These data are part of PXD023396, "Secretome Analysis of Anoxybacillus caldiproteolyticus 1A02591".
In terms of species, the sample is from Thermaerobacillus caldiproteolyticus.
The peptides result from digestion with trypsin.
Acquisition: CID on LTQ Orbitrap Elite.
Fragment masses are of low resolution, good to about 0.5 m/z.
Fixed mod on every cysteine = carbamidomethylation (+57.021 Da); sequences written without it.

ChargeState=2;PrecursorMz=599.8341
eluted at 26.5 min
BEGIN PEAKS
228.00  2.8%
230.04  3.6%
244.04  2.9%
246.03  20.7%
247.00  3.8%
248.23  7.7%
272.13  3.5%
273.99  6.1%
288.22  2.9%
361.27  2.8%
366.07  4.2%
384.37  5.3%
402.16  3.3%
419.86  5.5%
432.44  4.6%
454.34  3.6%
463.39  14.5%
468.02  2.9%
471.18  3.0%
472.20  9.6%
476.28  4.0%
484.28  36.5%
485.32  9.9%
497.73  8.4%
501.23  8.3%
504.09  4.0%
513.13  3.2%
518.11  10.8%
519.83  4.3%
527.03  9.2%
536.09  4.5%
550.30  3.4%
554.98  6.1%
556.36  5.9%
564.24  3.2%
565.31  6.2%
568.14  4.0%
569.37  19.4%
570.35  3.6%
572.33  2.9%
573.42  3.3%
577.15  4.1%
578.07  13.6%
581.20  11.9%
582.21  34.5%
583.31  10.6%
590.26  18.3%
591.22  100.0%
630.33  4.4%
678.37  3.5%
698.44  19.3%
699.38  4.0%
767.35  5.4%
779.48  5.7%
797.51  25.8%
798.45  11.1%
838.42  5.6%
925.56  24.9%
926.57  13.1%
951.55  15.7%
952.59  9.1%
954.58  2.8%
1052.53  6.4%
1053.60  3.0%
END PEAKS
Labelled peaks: 246.03 -> a2; 248.23 -> y2; 361.27 -> y3; 402.16 -> b3; 432.44 -> y4; 463.39 -> y8²⁺; 484.28 -> b4-NH3; 485.32 -> b4-NH3 M+1; 501.23 -> b4; 519.83 -> y9²⁺; 527.03 -> b9²⁺; 569.37 -> y5; 570.35 -> y5 M+1; 591.22 -> precursor-H2O²⁺; 630.33 -> b5; 698.44 -> y6; 699.38 -> y6 M+1; 767.35 -> b6; 779.48 -> y7-H2O; 797.51 -> y7; 798.45 -> y7 M+1; 838.42 -> b7; 925.56 -> y8; 926.57 -> y8 M+1; 951.55 -> b8; 952.59 -> b8 M+1; 1052.53 -> b9; 1053.60 -> b9 M+1
Proposed peptide: CIKVEHALTK
Estimated confidence: 99%
PTMs: only the fixed ones | Monoisotopic mass: 1197.6540 Da | Mass error: -0.3 ppm | Explained intensity: 63% | Bond coverage: 9 of 9 | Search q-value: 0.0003 | Protein match: Putative CoA-binding protein (HNR31_002616, A0A7V9Z851) | Residues: 128-137 | Taxon: Thermaerobacillus caldiproteolyticus